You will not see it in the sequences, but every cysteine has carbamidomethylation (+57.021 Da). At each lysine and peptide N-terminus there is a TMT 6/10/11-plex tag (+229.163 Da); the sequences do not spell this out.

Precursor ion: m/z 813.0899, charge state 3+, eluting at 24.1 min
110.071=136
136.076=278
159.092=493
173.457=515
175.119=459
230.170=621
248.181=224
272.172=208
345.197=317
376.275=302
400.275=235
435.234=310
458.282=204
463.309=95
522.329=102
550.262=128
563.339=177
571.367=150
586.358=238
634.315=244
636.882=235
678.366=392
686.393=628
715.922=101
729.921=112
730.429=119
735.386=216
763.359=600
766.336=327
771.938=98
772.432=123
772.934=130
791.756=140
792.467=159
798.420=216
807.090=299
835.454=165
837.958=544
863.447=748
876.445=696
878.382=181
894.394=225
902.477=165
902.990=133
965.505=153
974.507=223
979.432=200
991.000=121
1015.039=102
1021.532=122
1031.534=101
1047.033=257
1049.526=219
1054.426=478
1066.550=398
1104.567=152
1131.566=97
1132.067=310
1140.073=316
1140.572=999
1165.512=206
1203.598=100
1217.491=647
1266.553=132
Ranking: {"DLIDKQTWTDEGSVSER": 0.99}
Chemical formula: C99[13C]8H171N25[15N]2O37; Monoisotopic mass: 2436.2538 Da; Precursor error: -2.4 ppm; Explained intensity: 46%; Bonds covered: 13 of 16; Source protein: Endoplasmic reticulum aminopeptidase 1 (ERAP1, Q9NZ08); Precursor neutral mass: 2436.248 Da; Stretches of unproven order: G12-S13, V14-E16
Interpreted peaks: 159.09 [Imm-W], 175.12 [y1], 230.17 [intact tag], 345.20 [b1], 458.28 [b2], 522.33 [b5^2], 571.37 [b3], 586.36 [b6^2], 634.32 [y6], 636.88 [b7^2], 686.39 [b4], 729.92 [b8^2], 730.43 [b8^2 isotope], 763.36 [y7], 771.94 [b9-NH3^2], 772.43 [b9-NH3^2 isotope], 772.93 [b9-NH3^2 2nd isotope], 807.09 [precursor-H2O^3], 837.96 [b10^2], 876.45 [y13^2], 878.38 [y8], 902.48 [b11^2], 965.51 [b13-H2O^2], 974.51 [b13^2], 979.43 [y9], 1015.04 [b14-H2O^2], 1047.03 [y16^2], 1165.51 [y10], 1266.55 [y11]

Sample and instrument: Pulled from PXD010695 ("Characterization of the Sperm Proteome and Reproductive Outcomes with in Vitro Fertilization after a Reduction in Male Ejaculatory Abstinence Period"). Taxon: Homo sapiens. Conditions of this sample: material: sperm from semen; clinical group: normal. Enzymatic digestion was performed using trypsin. These are HCD spectra acquired on Orbitrap Fusion.